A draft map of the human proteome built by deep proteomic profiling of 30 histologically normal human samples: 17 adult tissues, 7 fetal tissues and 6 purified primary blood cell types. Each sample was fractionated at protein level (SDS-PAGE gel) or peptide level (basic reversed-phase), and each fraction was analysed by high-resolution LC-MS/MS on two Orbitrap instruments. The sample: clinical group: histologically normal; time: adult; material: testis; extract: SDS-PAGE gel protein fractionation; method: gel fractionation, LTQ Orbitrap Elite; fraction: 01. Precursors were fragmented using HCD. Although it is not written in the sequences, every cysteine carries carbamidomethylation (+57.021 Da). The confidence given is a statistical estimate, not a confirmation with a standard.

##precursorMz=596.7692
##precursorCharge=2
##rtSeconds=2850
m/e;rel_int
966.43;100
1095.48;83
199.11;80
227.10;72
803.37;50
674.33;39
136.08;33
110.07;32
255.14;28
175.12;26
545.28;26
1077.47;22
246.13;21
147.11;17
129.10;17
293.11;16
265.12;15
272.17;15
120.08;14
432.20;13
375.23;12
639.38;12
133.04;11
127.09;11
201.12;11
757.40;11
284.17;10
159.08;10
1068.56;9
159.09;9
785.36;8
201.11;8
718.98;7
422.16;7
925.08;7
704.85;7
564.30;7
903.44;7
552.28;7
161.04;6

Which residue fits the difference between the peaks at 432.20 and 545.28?
For a gap of 113.08, the match is leucine or isoleucine (L/I), with residue mass 113.08.

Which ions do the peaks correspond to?
175.12 -> y1 +R, 272.17 -> y2 +P, 432.20 -> y3 +C, 545.28 -> y4 +L, 674.33 -> y5 +E, 803.37 -> y6 +E, 966.43 -> y7 +Y, 1095.48 -> y8 +E, 227.10 -> b2 +PE, 255.14 -> y2-NH3, 785.36 -> y6-H2O, 1077.47 -> y8-H2O, 199.11 -> a2, 265.12 -> EY-CO internal, 293.11 -> EY internal, 422.16 -> EYE internal, 133.04 -> immonium C(cam), 136.08 -> immonium Y

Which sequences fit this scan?
PEYEELCPR
Estimated probability: 0.99

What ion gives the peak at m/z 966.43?
For m/z 966.43, the assignment is y7: the last 7 residues (YEELCPR), charge 1+.

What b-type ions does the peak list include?
b2.